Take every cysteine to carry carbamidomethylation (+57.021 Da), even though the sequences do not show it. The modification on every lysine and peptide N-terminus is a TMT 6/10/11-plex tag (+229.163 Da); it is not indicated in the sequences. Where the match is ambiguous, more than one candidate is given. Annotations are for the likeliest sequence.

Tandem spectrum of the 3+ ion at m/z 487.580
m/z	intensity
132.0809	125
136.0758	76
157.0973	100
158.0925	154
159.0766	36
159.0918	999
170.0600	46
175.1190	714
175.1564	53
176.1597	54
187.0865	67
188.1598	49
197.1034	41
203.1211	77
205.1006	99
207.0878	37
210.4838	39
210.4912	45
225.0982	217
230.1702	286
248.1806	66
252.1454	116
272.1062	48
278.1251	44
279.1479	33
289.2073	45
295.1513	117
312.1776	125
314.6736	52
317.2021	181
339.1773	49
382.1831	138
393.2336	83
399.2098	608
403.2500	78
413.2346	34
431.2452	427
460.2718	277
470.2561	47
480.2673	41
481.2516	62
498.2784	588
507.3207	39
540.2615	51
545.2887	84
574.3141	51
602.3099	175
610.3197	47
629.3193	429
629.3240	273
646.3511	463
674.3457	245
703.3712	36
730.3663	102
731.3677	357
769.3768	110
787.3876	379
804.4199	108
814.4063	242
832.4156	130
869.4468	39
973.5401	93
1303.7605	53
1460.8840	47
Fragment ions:
175.1190,y1 +R
312.1776,y2 +H
399.2098,y3 +S
498.2784,y4 +V
629.3193,y5 +M
730.3663,y6 +T
787.3876,y7 +G
317.2021,b1 +S
431.2452,b2 +N
674.3457,b4 +GW
731.3677,b5 +G
832.4156,b6 +T
158.0925,y1-NH3
295.1513,y2-NH3
382.1831,y3-NH3
480.2673,y4-H2O
481.2516,y4-NH3
769.3768,y7-H2O
413.2346,b2-H2O
470.2561,b3-H2O
814.4063,b6-H2O
289.2073,a1
403.2500,a2
460.2718,a3
646.3511,a4
703.3712,a5
804.4199,a6
159.0766,internal GT
197.1034,internal SH-CO
207.0878,internal SH-H2O
225.0982,internal SH
159.0918,W immonium
230.1702,cleaved tag
Proposed peptide: SNGWGTMVSHR [secure]
Monoisotopic mass: 1459.7193 Da
Bond coverage: 9 of 10
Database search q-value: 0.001
Observed mass: 1459.718 Da
Stretches of unproven order: G3-W4

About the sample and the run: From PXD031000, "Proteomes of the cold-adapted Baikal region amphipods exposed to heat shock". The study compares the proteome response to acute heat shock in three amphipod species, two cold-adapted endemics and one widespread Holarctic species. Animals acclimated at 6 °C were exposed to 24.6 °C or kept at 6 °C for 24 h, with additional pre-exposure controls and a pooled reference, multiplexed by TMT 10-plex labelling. For digestion, trypsin was used. Instrument of acquisition: Q Exactive. These are deconvoluted peaks, so an ion of higher charge, the precursor included, can appear at its 1+ m/z.